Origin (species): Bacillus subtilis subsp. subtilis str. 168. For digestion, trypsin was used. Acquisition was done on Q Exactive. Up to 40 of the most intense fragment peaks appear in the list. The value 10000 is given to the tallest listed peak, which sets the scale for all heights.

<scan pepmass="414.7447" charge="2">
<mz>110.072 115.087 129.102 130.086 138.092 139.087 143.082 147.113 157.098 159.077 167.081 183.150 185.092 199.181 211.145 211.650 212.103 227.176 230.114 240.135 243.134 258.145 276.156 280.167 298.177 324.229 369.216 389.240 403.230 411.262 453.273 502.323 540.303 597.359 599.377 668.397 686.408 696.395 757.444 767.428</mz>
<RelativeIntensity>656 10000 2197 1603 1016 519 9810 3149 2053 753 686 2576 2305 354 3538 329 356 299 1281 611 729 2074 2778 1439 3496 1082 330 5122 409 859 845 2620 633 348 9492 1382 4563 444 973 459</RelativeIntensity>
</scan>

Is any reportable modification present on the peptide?
No, there is none to report.

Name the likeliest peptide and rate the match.
AASPIIEK - very strong, 99%

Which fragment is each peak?
y1 = 147.113 | y2 = 276.156 | y3 = 389.240 | y4 = 502.323 | y5 = 599.377 | y6 = 686.408 | y7 = 757.444 | b2 = 143.082 | b3 = 230.114 | y1-H2O = 129.102 | y1-NH3 = 130.086 | y2-H2O = 258.145 | y6-H2O = 668.397 | b3-H2O = 212.103 | a2 = 115.087 | int. SP-CO = 157.098 | int. AS = 159.077 | int. SP-H2O = 167.081 | int. PI-CO = 183.150 | int. SP = 185.092 | int. II-CO = 199.181 | int. PI = 211.145 | int. II = 227.176 | int. IE = 243.134 | int. SPI-H2O = 280.167 | int. SPI = 298.177 | int. PII = 324.229 | int. ASPI = 369.216 | int. SPII = 411.262 | int. PIIE = 453.273